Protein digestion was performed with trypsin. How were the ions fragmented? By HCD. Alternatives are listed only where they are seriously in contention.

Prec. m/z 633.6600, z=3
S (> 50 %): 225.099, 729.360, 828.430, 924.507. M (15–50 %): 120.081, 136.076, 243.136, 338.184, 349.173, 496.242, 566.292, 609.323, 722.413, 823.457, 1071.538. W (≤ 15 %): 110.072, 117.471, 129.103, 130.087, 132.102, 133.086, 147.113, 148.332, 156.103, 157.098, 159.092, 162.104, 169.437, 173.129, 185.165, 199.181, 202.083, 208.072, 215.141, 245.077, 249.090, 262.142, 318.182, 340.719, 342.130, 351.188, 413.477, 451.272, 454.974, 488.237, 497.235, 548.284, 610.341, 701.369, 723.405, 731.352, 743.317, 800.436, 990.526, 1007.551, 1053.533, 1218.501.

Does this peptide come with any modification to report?
Yes. Modification list: oxidation on M8.

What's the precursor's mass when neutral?
(m/z − 1.00728) × 3 = 1897.958 Da.

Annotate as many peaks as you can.
mz,ion
147.113,y1 +K
262.142,y2 +D
349.173,y3 +S
496.242,y4 +F
609.323,y5 +L
722.413,y6 +L
823.457,y7 +T
924.507,y8 +T
1071.538,y9 +M(ox)
225.099,b2 +SH
338.184,b3 +L
451.272,b4 +L
566.292,b5 +D
729.360,b6 +Y
828.430,b7 +V
488.237,b8^2+ +M(ox)
129.103,y1-18
130.087,y1-17
1007.551,y9-64
1053.533,y9-18
548.284,b5-18
701.369,a6
800.436,a7
215.141,int TL
249.090,int M(ox)T
110.072,imm H
120.081,imm F
136.076,imm Y

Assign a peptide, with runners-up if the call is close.
1) SHLLDYVM(ox)TTLLFSDK (firm)

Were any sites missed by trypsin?
Missed cleavages: none.